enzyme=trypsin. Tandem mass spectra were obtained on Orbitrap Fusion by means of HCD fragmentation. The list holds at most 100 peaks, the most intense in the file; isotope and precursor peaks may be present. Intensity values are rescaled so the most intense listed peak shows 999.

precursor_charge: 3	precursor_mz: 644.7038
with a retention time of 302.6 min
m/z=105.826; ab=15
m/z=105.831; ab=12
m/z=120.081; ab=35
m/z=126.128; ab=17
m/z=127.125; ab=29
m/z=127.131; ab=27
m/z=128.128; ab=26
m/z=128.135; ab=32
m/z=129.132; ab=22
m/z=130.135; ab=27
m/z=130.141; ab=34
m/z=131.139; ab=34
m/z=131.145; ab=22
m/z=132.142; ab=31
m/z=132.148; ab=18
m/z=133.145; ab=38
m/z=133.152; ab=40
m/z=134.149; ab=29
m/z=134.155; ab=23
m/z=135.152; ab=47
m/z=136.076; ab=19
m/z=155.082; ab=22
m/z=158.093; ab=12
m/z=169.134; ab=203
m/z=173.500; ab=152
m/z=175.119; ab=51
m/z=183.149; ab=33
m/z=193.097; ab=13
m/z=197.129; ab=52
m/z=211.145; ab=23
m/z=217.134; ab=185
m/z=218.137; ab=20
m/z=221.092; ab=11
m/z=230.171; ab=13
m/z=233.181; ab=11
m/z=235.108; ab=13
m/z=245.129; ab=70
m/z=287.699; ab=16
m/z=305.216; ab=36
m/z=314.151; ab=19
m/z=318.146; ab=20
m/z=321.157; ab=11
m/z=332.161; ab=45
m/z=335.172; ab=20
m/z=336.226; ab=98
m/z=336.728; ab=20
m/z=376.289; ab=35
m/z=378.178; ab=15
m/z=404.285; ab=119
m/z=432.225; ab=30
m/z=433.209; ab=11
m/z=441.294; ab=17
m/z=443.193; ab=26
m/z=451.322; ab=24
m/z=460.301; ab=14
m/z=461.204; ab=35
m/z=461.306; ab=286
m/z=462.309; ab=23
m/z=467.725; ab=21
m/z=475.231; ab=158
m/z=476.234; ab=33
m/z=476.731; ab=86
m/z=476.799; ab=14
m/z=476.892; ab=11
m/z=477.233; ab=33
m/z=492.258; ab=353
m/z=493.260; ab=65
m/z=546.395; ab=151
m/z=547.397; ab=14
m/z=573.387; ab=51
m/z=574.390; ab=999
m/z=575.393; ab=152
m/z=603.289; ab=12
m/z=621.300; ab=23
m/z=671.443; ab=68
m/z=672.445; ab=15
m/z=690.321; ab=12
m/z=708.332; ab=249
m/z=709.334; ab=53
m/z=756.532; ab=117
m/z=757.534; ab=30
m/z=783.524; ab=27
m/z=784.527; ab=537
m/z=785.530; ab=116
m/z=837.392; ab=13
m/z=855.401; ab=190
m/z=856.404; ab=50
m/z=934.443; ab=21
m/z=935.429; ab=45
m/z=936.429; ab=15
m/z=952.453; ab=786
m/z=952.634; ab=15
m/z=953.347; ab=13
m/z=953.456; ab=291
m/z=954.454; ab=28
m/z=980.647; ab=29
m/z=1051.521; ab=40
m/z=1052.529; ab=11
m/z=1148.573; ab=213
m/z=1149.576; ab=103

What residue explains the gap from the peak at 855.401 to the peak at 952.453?
Gap: 97.052 | Match: proline (P) | Residue mass: 97.053

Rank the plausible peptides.
(+304.21)-VGLPLPVPFSEPGYR - near certain

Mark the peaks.
ion	m/z
y1	175.119
y4	492.258
y5	621.300
y6	708.332
y7	855.401
y8	952.453
y8²⁺	476.731
y9	1051.521
y10	1148.573
b1	404.285
b2	461.306
b3	574.390
b4	671.443
b5	784.527
b7	980.647
y1-NH3	158.093
y2-NH3	321.157
y3-NH3	378.178
y4-NH3	475.231
y5-H2O	603.289
y6-H2O	690.321
y7-H2O	837.392
y8-H2O	934.443
y8-NH3	935.429
y8-H2O²⁺	467.725
a1	376.289
a3	546.395
a5	756.532
internal-PG	155.082
internal-PV-CO	169.134
internal-LP-CO	183.149
internal-GY-CO	193.097
internal-PV	197.129
internal-LP	211.145
internal-PF-CO	217.134
internal-GY	221.092
internal-FS	235.108
internal-PF	245.129
internal-PFS-H2O	314.151
internal-PGY	318.146
internal-PFS	332.161
internal-PFSE	461.204
immonium F	120.081
immonium Y	136.076
cleaved tag	305.216
reporter	126.128
reporter	127.125
reporter	127.131
reporter	128.128
reporter	128.135
reporter	129.132
reporter	130.135
reporter	130.141
reporter	131.139
reporter	131.145
reporter	132.142
reporter	132.148
reporter	133.145
reporter	133.152
reporter	134.149
reporter	134.155
reporter	135.152
internal-PF-CO+i	218.137
b2+i	462.309
y4-NH3+i	476.234
y8²⁺+i	477.233
y4+i	493.260
a3+i	547.397
b3+i	575.393
b4+i	672.445
y6+i	709.334
a5+i	757.534
b5+i	785.530
y7+i	856.404
y8-NH3+i	936.429
y8+i	953.456
y8+2i	954.454
y9+i	1052.529
y10+i	1149.576

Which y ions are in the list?
y1, y4, y5, y6, y7, y8, y9 and y10.

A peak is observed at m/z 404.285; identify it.
mz=404.285; ion=b1; description=the first residue (V), charge 1+

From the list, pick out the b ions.
b1, b2, b3, b4, b5 and b7.

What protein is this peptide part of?
Epidermal growth factor receptor kinase substrate 8-like protein 2 (Eps8l2, Q99K30), residues 224 to 238.